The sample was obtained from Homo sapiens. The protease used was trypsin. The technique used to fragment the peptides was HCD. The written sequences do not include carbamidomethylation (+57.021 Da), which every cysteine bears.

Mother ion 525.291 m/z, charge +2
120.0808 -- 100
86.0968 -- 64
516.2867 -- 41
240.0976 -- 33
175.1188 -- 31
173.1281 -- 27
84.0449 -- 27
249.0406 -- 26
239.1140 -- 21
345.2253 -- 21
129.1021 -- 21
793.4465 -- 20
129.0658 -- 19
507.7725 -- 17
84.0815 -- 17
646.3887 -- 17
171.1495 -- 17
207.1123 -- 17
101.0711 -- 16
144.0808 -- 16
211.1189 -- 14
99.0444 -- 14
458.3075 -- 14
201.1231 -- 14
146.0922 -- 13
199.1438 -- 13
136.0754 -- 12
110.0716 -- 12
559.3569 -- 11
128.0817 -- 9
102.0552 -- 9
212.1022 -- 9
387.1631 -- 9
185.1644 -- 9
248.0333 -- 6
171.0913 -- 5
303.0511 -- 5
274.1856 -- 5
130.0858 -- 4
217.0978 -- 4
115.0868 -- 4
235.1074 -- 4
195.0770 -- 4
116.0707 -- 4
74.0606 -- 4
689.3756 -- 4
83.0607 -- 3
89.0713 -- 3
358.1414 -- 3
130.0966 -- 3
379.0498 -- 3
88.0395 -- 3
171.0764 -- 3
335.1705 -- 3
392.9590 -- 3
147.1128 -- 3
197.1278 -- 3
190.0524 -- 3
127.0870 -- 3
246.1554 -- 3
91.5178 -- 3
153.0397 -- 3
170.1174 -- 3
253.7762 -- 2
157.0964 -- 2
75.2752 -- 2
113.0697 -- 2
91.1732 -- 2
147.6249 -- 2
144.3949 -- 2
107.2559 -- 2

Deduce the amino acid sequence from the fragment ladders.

For the precursor at m/z 525.291 in charge state 2+, the neutral mass is 1048.567 Da.

From a start of water plus a proton (19.018), the y ions read from the C-terminal end:
y1 175.1188: +156.1010 = R
y2 274.1856: +99.0668 = V
y3 345.2253: +71.0397 = A
y4 458.3075: +113.0822 = L/I
y5 559.3569: +101.0494 = T
y6 646.3887: +87.0318 = S
y7 793.4465: +147.0578 = F
From the final y ion to the full peptide (MH+): 256.13 = a gap consistent with Q + Q

From these steps alone: [256.13]FSTLAVR. Leu and Ile weigh the same, so both are written L.

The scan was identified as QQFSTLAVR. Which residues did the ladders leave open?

Gap 256.13 -> QQ (256.117)
Calculated mass 1048.567 Da; observed 1048.567 Da.

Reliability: very high, 99%
Assigned peaks: 175.1188 [y1+ +R] | 274.1856 [y2+ +V] | 345.2253 [y3+ +A] | 458.3075 [y4+ +L] | 559.3569 [y5+ +T] | 646.3887 [y6+ +S] | 793.4465 [y7+ +F] | 239.1140 [b2-H2O+] | 240.0976 [b2-NH3+] | 387.1631 [b3-NH3+] | 101.0711 [a1+] | 516.2867 [parent-H2O++] | 207.1123 [FS-CO internal] | 217.0978 [FS-H2O internal] | 235.1074 [FS internal] | 74.0606 [imm(T)] | 84.0449 [imm(Q-NH3)] | 86.0968 [imm(L/I)] | 120.0808 [imm(F)]